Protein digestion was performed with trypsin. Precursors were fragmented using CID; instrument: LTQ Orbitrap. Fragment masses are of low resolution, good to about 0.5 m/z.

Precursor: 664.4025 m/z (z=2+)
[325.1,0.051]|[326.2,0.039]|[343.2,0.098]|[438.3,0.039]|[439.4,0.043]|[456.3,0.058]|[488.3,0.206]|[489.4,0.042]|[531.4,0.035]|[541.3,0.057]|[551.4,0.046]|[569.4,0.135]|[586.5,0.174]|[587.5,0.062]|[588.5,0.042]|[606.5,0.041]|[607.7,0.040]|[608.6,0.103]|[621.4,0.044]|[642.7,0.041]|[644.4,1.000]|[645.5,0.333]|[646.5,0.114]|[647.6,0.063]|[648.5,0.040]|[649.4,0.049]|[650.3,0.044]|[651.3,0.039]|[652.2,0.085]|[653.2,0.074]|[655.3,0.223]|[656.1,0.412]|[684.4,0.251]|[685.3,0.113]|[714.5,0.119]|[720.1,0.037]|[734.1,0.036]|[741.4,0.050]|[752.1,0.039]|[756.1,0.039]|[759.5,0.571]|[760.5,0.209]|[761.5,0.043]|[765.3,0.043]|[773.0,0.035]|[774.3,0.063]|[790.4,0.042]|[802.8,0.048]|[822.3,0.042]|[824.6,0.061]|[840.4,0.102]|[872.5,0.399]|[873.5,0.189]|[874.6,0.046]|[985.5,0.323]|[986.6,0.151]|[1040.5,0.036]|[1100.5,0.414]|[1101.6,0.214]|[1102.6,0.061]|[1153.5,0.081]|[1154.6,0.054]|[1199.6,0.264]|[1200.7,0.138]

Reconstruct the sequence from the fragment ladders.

Precursor neutral mass is 1326.790 Da (m/z 664.4025, charge state 2+).

y ions in order from the C-terminus, measured from water plus a proton (19.018):
y(n) 488.3: +469.3 = an open gap
y(n) 644.4: +156.1 = tentatively R, or G + V, order unknown
y(n) 759.5: +115.1 = D
y(n) 872.5: +113.0 = L/I
y(n) 985.5: +113.0 = L/I
y(n) 1100.5: +115.0 = D
y(n) 1199.6: +99.1 = V
From the last y ion up to MH+: 128.2 = K/Q

b series, read from the N-terminus, starting from a proton (1.007):
b(n) 343.2: +342.2 = tentatively R + W, order unknown
b(n) 456.3: +113.1 = L/I
b(n) 569.4: +113.1 = L/I
b(n) 684.4: +115.0 = D
b(n) 840.4: +156.0 = tentatively R, or G + V, order unknown
b(n) 1040.5: +200.1 = tentatively A + E, or C + P, or L/I + S, or T + V, order unknown
b(n) 1153.5: +113.0 = L/I
From the last b ion to the whole peptide (MH+ - H2O): 156.3 = R

Putting the steps together: (K/Q)VDLLD[156.0][200.1]LR. This is not a full sequence. Mass does not tell L from I, so L stands for either.

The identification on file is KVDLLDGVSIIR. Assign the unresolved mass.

The gap of 156.0 is GV, calculated 156.090.
The gap of 200.1 is SI, calculated 200.116.
Its calculated mass is 1326.787 Da, and the precursor gives 1326.790.

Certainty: 0.99
Ions assigned:
y6: 644.4
y7: 759.5
y10: 1100.5
y8: 872.5
y6 M+1: 645.5
y9: 985.5
y11: 1199.6
b6: 684.4
precursor-H2O^2+: 655.3
y10 M+1: 1101.6
y7 M+1: 760.5
y4: 488.3
y8 M+1: 873.5
y9 M+1: 986.6
y11 M+1: 1200.7
b5: 569.4
b6 M+1: 685.3
b8: 840.4
b3: 343.2
b11: 1153.5
b4: 456.3
a5: 541.3
b11 M+1: 1154.6
b3-H2O: 325.1
b5-H2O: 551.4
y4 M+1: 489.4
b4-H2O: 438.3
b10: 1040.5